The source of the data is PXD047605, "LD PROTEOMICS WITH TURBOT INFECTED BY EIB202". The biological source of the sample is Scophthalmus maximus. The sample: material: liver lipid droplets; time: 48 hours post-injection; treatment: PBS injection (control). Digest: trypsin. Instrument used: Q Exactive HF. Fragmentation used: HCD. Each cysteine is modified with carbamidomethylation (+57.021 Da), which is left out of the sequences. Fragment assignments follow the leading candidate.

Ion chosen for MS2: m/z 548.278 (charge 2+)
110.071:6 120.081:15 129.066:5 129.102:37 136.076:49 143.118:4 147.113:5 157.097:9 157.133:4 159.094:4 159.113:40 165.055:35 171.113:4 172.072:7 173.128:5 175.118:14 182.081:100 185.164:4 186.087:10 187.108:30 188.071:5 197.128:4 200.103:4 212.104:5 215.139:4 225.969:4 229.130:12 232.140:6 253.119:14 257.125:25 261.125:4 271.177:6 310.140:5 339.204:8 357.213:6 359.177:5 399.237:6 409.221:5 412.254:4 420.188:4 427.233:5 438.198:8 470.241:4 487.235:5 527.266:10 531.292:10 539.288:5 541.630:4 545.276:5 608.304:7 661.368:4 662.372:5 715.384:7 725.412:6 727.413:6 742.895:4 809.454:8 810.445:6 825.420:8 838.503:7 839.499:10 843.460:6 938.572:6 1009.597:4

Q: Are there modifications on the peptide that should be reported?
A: The answer is no.

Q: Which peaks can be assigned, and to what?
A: y1 +Y 182.081 | y2 +A 253.119 | y3 +G 310.140 | y5 +GA 438.198 | y7 +GI 608.304 | b2 +SV 187.108 | b4 +IG 357.213 | b6 +MG 545.276 | b8 +IG 715.384 | b4-H2O 339.204 | b5-H2O 470.241 | b6-H2O 527.266 | a2 159.113 | int. GA 129.066 | int. IG-CO 143.118 | int. IG 171.113 | int. GAG 186.087 | int. AGA 200.103 | int. GAGA 257.125 | int. IGMG 359.177 | imm(Y) 136.076

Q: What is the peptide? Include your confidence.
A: SVIGMGIGAGAY 0.99

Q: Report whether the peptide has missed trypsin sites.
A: Missed sites: 0.